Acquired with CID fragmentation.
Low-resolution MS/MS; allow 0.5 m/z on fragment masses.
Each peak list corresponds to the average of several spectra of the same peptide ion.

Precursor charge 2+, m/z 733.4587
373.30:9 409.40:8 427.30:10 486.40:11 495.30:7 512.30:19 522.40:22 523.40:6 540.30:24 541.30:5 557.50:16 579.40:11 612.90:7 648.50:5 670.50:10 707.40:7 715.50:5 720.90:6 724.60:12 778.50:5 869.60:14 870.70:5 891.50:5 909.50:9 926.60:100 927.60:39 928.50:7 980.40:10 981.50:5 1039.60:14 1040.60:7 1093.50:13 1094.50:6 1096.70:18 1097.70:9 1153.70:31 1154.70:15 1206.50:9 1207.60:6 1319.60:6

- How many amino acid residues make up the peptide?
  The peptide is 16 residues long.

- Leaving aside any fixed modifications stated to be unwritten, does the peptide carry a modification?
  None.

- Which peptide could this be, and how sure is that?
  LGAAGGIGQALALLLK (confident, 99%)

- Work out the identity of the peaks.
  373.30 = y3+, 427.30 = b6+, 486.40 = y4+, 512.30 = a7+, 522.40 = b7-H2O+, 523.40 = b7-H2O+ isotope, 540.30 = b7+, 541.30 = b7+ isotope, 557.50 = y5+, 579.40 = b8-H2O+, 612.90 = y13++, 648.50 = y14++, 670.50 = y6+, 707.40 = b9-H2O+, 724.60 = precursor-H2O++, 778.50 = b10-H2O+, 869.60 = y8+, 870.70 = y8+ isotope, 891.50 = b11-H2O+, 909.50 = b11+, 926.60 = y9+, 927.60 = y9+ isotope, 980.40 = b12+, 981.50 = b12+ isotope, 1039.60 = y10+, 1040.60 = y10+ isotope, 1093.50 = b13+, 1094.50 = b13+ isotope, 1096.70 = y11+, 1097.70 = y11+ isotope, 1153.70 = y12+, 1154.70 = y12+ isotope

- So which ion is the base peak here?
  m/z 926.60 is identified as y9+, representing the last 9 residues (GQALALLLK), charge 1+.

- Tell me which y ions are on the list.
  y3, y4, y5, y6, y8, y9, y10, y11, y12, y13 and y14.

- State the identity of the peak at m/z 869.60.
  m/z 869.60 = y8+; the last 8 residues (QALALLLK), charge 1+.